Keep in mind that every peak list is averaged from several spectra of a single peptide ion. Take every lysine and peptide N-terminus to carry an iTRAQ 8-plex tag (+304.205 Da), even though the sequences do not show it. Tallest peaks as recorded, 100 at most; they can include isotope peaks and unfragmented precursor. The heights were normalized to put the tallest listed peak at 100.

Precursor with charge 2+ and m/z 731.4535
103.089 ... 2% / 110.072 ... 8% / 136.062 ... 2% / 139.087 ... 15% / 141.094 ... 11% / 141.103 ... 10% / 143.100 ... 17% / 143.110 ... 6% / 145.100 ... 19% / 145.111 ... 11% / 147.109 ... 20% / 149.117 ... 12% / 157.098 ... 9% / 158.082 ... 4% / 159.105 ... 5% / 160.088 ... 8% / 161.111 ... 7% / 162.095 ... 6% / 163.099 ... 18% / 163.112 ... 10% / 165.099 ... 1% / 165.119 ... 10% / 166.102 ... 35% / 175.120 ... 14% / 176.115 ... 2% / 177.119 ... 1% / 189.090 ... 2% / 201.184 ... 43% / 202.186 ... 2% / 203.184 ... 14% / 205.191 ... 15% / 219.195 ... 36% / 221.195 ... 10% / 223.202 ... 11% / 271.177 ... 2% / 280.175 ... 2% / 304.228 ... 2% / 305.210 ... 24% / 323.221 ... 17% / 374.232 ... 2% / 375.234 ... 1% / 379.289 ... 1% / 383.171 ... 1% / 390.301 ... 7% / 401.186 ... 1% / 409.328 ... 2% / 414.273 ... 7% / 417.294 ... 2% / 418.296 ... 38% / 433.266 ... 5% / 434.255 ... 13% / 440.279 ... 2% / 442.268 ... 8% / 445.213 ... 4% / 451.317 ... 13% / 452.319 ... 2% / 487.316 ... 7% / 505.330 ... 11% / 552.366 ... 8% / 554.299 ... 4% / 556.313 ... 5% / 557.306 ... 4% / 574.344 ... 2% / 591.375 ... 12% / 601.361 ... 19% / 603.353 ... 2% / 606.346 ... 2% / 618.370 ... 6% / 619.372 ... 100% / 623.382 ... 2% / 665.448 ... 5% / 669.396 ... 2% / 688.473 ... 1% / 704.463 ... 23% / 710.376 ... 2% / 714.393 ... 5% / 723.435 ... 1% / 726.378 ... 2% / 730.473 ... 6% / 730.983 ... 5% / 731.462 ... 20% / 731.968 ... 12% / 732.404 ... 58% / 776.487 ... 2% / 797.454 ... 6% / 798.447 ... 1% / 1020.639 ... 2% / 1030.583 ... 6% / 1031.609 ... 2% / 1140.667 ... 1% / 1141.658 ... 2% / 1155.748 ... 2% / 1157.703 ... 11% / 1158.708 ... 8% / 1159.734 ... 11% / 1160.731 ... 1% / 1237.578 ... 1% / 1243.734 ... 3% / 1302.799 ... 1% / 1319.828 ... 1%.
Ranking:
1. HNLQITK - strong
Modified residues: only the fixed ones; Calculated monoisotopic mass: 1460.8925 Da; Share of listed intensity explained: 14%; Protein: Glucose-6-phosphate 1-dehydrogenase (zwf, P0AC53); Protein positions: 397-403; Taxon: Escherichia coli
Assigned peaks: imm(H) 110.07, tag ion 305.21, a1 414.27, b1 442.27, y1 451.32, y1 isotope 452.32, y2 552.37, b2 556.31, b2 isotope 557.31, y3 665.45, b3 669.40, parent++ 731.46, parent++ isotope 731.97, y4-NH3 776.49, b4 797.45, b4 isotope 798.45, y6 1020.64

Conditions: Derived from Escherichia coli. Fragmentation = HCD.